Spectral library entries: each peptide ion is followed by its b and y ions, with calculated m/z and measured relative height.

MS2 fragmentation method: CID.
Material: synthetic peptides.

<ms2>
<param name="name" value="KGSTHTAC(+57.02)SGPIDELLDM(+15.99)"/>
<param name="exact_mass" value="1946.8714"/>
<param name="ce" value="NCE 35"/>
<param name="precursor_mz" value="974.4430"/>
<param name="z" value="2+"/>
<productMz>281.08 374.20 394.16 494.22 507.25 511.26 599.29 612.31 636.29 656.80 683.35 721.32 751.32 777.86 834.41 838.37 843.38 864.40 881.88 891.92 910.40 930.41 961.45 987.43 1018.48 1084.48 1105.51 1197.57 1265.54 1312.59 1336.58 1437.62 1441.64 1554.72 1574.68 1667.81 1675.73 1762.76 1782.83 1819.78</productMz>
<intensity>2 1 7 1 3 4 2 3 4 3 8 13 4 27 57 1 8 1 2 100 14 8 4 5 5 1 5 16 5 19 3 2 6 11 1 4 1 1 1 1</intensity>
<annotation>"y2" "b4" "y3" "b10^2+" "y4" "b5" "b12^2+" "b6" "y5" "b13^2+" "b7" "b14^2+" "y6" "b15^2+" "b16^2+" "y15^2+" "b8" "y7" "y16^2+" "b17^2+" "y17^2+" "b9" "y8" "b10" "y9" "b11" "y10" "b12" "y11" "b13" "y12" "y13" "b14" "b15" "y14" "b16" "y15" "y16" "b17" "y17"</annotation>
</ms2>

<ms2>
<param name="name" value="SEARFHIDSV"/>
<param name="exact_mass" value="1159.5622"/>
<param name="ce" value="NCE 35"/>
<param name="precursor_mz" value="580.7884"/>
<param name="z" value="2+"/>
<productMz>205.12 217.08 288.12 296.15 320.15 359.18 364.68 421.22 433.23 437.23 444.22 472.75 478.73 522.25 537.27 570.29 591.29 717.36 728.35 841.43 873.46 944.49 956.46 1043.49</productMz>
<intensity>3 2 1 1 3 1 16 21 3 1 6 25 100 53 1 4 4 3 40 24 1 4 5 1</intensity>
<annotation>"y2" "b2" "b3" "b5^2+" "y3" "y6^2+" "b6^2+" "b7^2+" "y4" "y7^2+" "b4" "y8^2+" "b8^2+" "b9^2+" "y9^2+" "y5" "b5" "y6" "b6" "b7" "y7" "y8" "b8" "b9"</annotation>
</ms2>

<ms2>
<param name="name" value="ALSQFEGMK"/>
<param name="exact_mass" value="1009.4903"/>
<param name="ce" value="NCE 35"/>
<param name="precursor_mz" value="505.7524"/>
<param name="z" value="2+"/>
<productMz>147.11 185.13 272.16 278.15 335.17 370.18 400.22 413.69 464.22 470.23 547.29 611.29 676.33 733.35 739.34 826.38 864.39 939.46</productMz>
<intensity>1 16 5 1 6 1 2 32 5 7 3 18 5 1 12 100 7 1</intensity>
<annotation>"y1" "b2" "b3" "y2" "y3" "y6^2+" "b4" "y7^2+" "y4" "y8^2+" "b5" "y5" "b6" "b7" "y6" "y7" "b8" "y8"</annotation>
</ms2>

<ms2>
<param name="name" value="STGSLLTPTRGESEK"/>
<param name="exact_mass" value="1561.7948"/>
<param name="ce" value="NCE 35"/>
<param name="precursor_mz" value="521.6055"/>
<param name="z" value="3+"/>
<productMz>147.11 182.10 189.09 246.11 276.16 333.14 353.18 363.19 403.70 446.22 452.23 492.23 502.75 507.78 536.29 549.25 559.30 559.31 615.84 644.33 659.35 660.36 687.86 705.35 708.85 738.39 757.41 806.40 858.46 903.45</productMz>
<intensity>1 1 6 1 1 1 1 1 1 3 3 1 10 1 1 1 27 27 6 1 8 2 100 1 1 2 1 1 1 1</intensity>
<annotation>"y1" "y3^2+" "b2" "b3" "y2" "b4" "y6^2+" "y3" "y7^2+" "b5" "y8^2+" "y4" "y9^2+" "b10^2+" "b11^2+" "y5" "y10^2+" "b6" "y11^2+" "b13^2+" "y12^2+" "b7" "y13^2+" "y6" "b14^2+" "y14^2+" "b8" "y7" "b9" "y8"</annotation>
</ms2>

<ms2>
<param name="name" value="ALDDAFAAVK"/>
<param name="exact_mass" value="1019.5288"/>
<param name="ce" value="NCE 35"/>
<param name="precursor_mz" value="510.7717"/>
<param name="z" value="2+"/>
<productMz>147.11 185.13 246.18 268.17 300.16 303.68 317.22 388.26 415.18 418.71 475.25 486.22 535.32 606.36 633.29 704.33 721.39 775.36 836.41 874.43 949.50</productMz>
<intensity>1 19 4 1 8 1 5 8 5 2 6 9 15 8 4 3 14 5 100 11 1</intensity>
<annotation>"y1" "b2" "y2" "y5^2+" "b3" "y6^2+" "y3" "y4" "b4" "y8^2+" "y9^2+" "b5" "y5" "y6" "b6" "b7" "y7" "b8" "y8" "b9" "y9"</annotation>
</ms2>

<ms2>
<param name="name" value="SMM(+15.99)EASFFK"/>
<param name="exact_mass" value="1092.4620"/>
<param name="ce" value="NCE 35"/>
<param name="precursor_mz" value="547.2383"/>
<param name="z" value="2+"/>
<productMz>147.11 219.08 264.64 294.18 300.16 364.68 366.12 438.20 441.25 495.16 503.72 528.28 566.19 599.32 653.23 728.36 800.30 875.40 947.36 1006.44</productMz>
<intensity>1 11 1 8 1 1 5 87 10 7 16 23 7 19 4 43 3 100 7 1</intensity>
<annotation>"y1" "b2" "y4^2+" "y2" "y5^2+" "y6^2+" "b3" "y7^2+" "y3" "b4" "y8^2+" "y4" "b5" "y5" "b6" "y6" "b7" "y7" "b8" "y8"</annotation>
</ms2>

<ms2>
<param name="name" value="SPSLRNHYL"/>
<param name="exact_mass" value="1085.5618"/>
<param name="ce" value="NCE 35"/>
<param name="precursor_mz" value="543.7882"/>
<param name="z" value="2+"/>
<productMz>185.09 271.16 272.12 295.17 328.18 385.21 396.71 408.23 432.22 451.75 478.24 500.27 546.27 655.35 702.37 792.41 815.45 902.48 955.47 999.54</productMz>
<intensity>1 1 1 12 1 1 22 1 2 7 100 6 1 3 4 28 2 5 1 1</intensity>
<annotation>"b2" "b5^2+" "b3" "y2" "b6^2+" "b4" "b7^2+" "y6^2+" "y3" "y7^2+" "b8^2+" "y8^2+" "y4" "b6" "y5" "b7" "y6" "y7" "b8" "y8"</annotation>
</ms2>

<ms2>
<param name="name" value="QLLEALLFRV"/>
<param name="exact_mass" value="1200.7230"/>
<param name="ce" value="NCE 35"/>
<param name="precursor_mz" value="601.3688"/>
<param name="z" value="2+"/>
<productMz>242.15 274.19 355.23 421.26 424.26 480.80 484.28 534.34 537.34 542.83 555.31 647.42 668.40 718.46 781.48 847.50 928.55 960.59 1073.67 1084.65</productMz>
<intensity>9 16 8 50 1 3 6 100 2 100 6 24 9 26 10 21 5 20 1 1</intensity>
<annotation>"b2" "y2" "b3" "y3" "y7^2+" "y8^2+" "b4" "y4" "y9^2+" "b9^2+" "b5" "y5" "b6" "y6" "b7" "y7" "b8" "y8" "y9" "b9"</annotation>
</ms2>

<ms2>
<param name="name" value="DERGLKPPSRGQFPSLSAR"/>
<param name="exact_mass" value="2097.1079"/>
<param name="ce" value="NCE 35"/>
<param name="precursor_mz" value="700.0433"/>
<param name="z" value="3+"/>
<productMz>201.09 245.08 246.16 267.16 286.15 315.68 333.19 350.19 389.22 398.72 401.18 446.27 453.25 458.20 490.76 533.30 559.81 568.81 571.28 597.32 603.32 630.36 651.85 699.38 700.38 734.89 764.42 777.43 783.41 796.43 820.97 826.93 849.48 883.47 893.48 905.48 926.99 927.53 962.51 980.52 1118.61 1136.62 1193.64 1302.69 1697.94</productMz>
<intensity>1 1 1 1 5 1 2 1 3 3 10 4 2 7 9 5 11 15 5 6 7 31 16 1 1 14 24 14 2 3 19 11 100 13 2 29 54 54 70 1 1 1 1 1 1</intensity>
<annotation>"b3^2+" "b2" "y2" "y5^2+" "b5^2+" "y6^2+" "y3" "b6^2+" "y7^2+" "b7^2+" "b3" "y4" "y8^2+" "b4" "b9^2+" "y5" "y10^2+" "b10^2+" "b5" "b11^2+" "y11^2+" "y6" "y12^2+" "b6" "y13^2+" "b13^2+" "y14^2+" "y7" "b14^2+" "b7" "y15^2+" "b15^2+" "y16^2+" "b16^2+" "b8" "y8" "b17^2+" "y17^2+" "y9" "b9" "y10" "b10" "b11" "y12" "y16"</annotation>
</ms2>

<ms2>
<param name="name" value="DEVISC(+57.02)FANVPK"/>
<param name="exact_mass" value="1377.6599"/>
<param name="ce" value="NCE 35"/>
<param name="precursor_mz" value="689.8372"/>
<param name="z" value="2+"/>
<productMz>244.17 245.08 338.19 343.23 344.15 418.21 457.23 457.28 461.73 518.27 528.31 544.26 567.80 632.32 675.38 704.29 835.41 851.36 922.40 922.45 1035.53 1036.44 1134.60 1135.51 1232.56 1263.64</productMz>
<intensity>58 33 1 16 43 2 39 39 3 7 11 15 24 19 30 5 24 6 97 97 38 40 7 100 4 1</intensity>
<annotation>"y2" "b2" "y6^2+" "y3" "b3" "y7^2+" "b4" "y4" "y8^2+" "y9^2+" "y5" "b5" "y10^2+" "y11^2+" "y6" "b6" "y7" "b7" "b8" "y8" "y9" "b9" "y10" "b10" "b11" "y11"</annotation>
</ms2>